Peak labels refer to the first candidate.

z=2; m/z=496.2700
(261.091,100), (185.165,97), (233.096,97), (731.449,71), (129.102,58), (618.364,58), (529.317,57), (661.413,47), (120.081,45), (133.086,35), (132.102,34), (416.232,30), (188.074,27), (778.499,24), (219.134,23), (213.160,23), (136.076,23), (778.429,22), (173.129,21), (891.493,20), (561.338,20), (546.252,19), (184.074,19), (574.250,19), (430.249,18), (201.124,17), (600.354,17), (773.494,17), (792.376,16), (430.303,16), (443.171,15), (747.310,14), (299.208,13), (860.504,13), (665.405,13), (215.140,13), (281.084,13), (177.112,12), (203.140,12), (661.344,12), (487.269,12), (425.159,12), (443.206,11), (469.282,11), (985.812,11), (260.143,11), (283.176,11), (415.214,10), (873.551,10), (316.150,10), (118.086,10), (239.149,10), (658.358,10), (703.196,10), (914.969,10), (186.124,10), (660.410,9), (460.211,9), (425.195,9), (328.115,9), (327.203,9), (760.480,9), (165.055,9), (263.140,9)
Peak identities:
132.10: y1+
203.14: y2+
430.30: y4+
561.34: y5+
618.36: y6+
731.45: y7+
261.09: b2+
233.10: a2+
487.27: parent-H2O++
299.21: KVA internal
416.23: GMKV internal
430.25: IGMK internal
Rank 1: MEIGMKVAL (prob. 99%)
Modified residues: none | Calculated mass: 990.5242 Da | Mass error: +1.2 ppm | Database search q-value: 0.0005 | Protein: Scaffold protein ILK (ILK, Q13418) | Location: 398-406 | Precursor neutral mass: 990.525 Da | Order not shown by the fragments: M1-E2, K6-V7

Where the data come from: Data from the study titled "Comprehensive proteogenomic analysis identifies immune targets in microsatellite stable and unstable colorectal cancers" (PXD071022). Source species: Homo sapiens. Experimental condition: material: primary tumor tissue (rectum); clinical group: rectum adenocarcinoma; extract: HLA class I peptides (W6/32 immunoprecipitation). The peptides went into the measurement without being digested by a protease. These spectra were measured on Orbitrap Ascend.